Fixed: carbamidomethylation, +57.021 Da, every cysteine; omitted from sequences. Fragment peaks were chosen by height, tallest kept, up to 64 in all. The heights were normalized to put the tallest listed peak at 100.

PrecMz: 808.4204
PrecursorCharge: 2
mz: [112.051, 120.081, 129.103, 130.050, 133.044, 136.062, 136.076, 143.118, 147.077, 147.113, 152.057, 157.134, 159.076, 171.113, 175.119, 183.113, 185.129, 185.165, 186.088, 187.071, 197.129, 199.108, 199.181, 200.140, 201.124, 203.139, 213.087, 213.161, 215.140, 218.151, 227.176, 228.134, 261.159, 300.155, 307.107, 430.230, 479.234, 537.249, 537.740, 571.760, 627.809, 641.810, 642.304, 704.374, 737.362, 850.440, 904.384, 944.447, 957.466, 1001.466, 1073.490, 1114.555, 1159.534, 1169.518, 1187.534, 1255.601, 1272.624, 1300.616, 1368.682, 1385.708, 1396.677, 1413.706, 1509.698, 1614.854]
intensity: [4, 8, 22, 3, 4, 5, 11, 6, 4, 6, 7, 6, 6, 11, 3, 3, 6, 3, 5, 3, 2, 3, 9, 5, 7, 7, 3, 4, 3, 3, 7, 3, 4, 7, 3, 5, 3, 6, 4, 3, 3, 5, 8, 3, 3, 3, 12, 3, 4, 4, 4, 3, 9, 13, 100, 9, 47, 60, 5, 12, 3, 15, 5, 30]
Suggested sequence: LGETYKDHENIIIA
Reliability: 99%
Modifications: none
Precursor error: +0.6 ppm
Cleavages seen: 7 of 13
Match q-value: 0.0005
Protein: Protein disulfide-isomerase (P4hb, P09103)
Position in protein: 412-425
Taxon: Mus musculus
Peak assignments: 203.139 [y2] | 171.113 [b2] | 300.155 [b3] | 944.447 [b8] | 1073.490 [b9] | 537.249 [b9++] | 1187.534 [b10] | 1300.616 [b11] | 1413.706 [b12] | 185.129 [y2-H2O] | 1169.518 [b10-H2O] | 641.810 [b11-H2O++] | 642.304 [b11-NH3++] | 1396.677 [b12-NH3] | 143.118 [a2] | 1159.534 [a10] | 1272.624 [a11] | 1385.708 [a12] | 159.076 [int GE-CO] | 187.071 [int GE] | 199.181 [int II-CO] | 200.140 [int NI-CO] | 227.176 [int II] | 228.134 [int NI] | 136.076 [Y immonium]

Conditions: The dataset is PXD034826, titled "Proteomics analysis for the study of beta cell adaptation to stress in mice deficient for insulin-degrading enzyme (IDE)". Taxon: Mus musculus. Experimental condition: strain: NOD; material: pancreatic islets. Protein cleavage by trypsin. These spectra were measured on timsTOF. Where isotope peaks gave a fragment's charge, it was converted to its singly charged m/z.